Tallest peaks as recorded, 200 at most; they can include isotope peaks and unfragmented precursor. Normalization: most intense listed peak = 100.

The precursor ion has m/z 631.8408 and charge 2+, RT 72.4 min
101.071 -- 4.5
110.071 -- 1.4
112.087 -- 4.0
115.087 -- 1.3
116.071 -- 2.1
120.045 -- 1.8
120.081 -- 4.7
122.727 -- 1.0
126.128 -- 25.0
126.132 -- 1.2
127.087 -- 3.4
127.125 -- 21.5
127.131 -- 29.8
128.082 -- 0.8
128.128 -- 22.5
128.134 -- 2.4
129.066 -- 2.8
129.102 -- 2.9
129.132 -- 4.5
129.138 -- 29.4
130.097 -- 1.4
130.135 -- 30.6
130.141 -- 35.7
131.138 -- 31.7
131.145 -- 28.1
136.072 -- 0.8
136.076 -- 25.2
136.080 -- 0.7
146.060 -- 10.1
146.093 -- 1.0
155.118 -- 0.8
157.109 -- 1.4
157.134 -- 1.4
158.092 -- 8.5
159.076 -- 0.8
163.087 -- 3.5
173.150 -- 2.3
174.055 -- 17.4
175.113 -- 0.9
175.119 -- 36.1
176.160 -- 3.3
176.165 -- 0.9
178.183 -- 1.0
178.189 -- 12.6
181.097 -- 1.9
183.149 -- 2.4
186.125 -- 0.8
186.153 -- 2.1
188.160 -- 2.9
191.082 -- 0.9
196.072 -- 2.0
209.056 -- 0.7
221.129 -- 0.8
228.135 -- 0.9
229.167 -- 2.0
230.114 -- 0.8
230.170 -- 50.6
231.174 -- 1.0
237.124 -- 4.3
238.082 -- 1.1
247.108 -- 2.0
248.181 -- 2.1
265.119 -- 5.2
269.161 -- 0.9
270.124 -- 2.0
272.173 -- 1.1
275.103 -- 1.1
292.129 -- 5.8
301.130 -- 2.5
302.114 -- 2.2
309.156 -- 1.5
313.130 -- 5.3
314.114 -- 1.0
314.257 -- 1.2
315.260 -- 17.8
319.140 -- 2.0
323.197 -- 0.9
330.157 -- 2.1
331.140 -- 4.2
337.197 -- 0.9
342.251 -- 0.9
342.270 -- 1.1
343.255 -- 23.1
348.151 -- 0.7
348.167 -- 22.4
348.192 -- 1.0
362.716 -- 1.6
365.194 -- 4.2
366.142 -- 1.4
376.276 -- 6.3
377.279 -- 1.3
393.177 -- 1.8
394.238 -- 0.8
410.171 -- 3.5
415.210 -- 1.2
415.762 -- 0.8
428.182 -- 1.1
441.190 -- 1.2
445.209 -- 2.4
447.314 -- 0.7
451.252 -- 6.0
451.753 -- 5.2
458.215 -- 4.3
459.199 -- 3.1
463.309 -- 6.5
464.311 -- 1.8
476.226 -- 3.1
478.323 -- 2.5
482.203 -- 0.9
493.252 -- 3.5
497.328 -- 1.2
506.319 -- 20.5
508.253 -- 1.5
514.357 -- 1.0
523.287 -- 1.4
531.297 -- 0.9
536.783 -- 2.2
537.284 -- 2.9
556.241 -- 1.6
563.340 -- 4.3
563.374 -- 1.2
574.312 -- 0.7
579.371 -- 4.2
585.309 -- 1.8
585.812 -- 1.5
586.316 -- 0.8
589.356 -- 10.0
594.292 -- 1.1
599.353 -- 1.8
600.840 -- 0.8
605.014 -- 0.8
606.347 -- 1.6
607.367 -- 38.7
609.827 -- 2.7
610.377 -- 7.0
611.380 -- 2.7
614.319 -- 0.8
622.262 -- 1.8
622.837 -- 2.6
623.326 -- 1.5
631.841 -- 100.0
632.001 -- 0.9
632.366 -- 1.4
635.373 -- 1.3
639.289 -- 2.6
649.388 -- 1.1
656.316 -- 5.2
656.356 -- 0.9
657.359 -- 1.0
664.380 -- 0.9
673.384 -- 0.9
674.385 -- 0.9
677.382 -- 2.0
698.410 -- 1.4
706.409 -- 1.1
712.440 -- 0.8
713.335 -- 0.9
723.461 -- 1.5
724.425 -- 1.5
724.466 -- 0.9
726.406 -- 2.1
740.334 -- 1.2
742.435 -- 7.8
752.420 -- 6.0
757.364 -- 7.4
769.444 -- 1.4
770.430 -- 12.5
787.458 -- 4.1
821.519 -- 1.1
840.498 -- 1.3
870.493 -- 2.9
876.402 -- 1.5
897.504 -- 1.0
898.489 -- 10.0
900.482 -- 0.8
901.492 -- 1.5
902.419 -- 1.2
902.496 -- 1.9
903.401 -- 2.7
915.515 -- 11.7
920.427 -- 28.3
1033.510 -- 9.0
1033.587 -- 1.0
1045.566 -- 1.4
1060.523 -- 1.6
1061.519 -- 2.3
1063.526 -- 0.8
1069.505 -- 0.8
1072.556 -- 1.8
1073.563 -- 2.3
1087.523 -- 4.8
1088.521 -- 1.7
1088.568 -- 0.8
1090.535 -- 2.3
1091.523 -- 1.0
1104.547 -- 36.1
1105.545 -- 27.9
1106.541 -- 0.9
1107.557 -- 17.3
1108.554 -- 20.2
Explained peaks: 175.12 [y1 +R], 365.19 [y2 +W[+3.9949]], 493.25 [y3 +Q], 656.32 [y4 +Y], 757.36 [y5 +T], 920.43 [y6 +Y], 343.26 [b1 +[+229.1629]-I], 506.32 [b2 +Y], 607.37 [b3 +T], 770.43 [b4 +Y], 898.49 [b5 +Q], 1088.57 [b6 +W[+3.9949]], 157.11 [y1-H2O], 158.09 [y1-NH3], 348.17 [y2-NH3], 476.23 [y3-NH3], 639.29 [y4-NH3], 740.33 [y5-NH3], 902.42 [y6-H2O], 903.40 [y6-NH3], 589.36 [b3-H2O], 752.42 [b4-H2O], 315.26 [a1], 478.32 [a2], 579.37 [a3], 742.44 [a4], 870.49 [a5], 622.84 [parent-H2O²⁺], 623.33 [parent-NH3²⁺], 631.84 [parent²⁺], 237.12 [int. YT-CO], 247.11 [int. YT-H2O], 265.12 [int. YT], 292.13 [int. YQ], 319.14 [int. QW[+3.9949]], 393.18 [int. TYQ], 410.17 [int. YTY-H2O], 428.18 [int. YTY], 482.20 [int. YQW[+3.9949]], 556.24 [int. YTYQ], 101.07 [immonium Q], 112.09 [immonium R-NH3], 136.08 [immonium Y], 230.17 [intact tag], 126.13 [reporter], 126.13 [reporter], 127.13 [reporter], 127.13 [reporter], 128.13 [reporter], 128.13 [reporter], 129.13 [reporter], 129.14 [reporter], 130.14 [reporter], 130.14 [reporter], 131.14 [reporter], 131.15 [reporter], 231.17 [intact tag+i]
Match: [+229.1629]-IYTYQW[+3.9949]R
Confidence: fairly confident, 90%
Molecular formula: C57[13C]4H88N13[15N]O15 | Calculated monoisotopic mass: 1261.6658 Da | Mass error: +1.0 ppm | Explained intensity: 66% | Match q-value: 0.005 | Source protein: Nidogen-1 (NID1, P14543) | Species: Homo sapiens | Measured neutral mass: 1261.667 Da | Order not fixed by the main ion series: none

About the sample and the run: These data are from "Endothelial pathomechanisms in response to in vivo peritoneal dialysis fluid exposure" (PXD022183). This sample is of Homo sapiens origin. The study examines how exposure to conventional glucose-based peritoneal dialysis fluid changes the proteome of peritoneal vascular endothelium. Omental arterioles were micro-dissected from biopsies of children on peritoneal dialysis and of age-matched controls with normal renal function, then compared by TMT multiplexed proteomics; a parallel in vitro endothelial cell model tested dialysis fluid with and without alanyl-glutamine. The enzyme used for digestion was trypsin. Spectra from Q Exactive, fragmentation method HCD.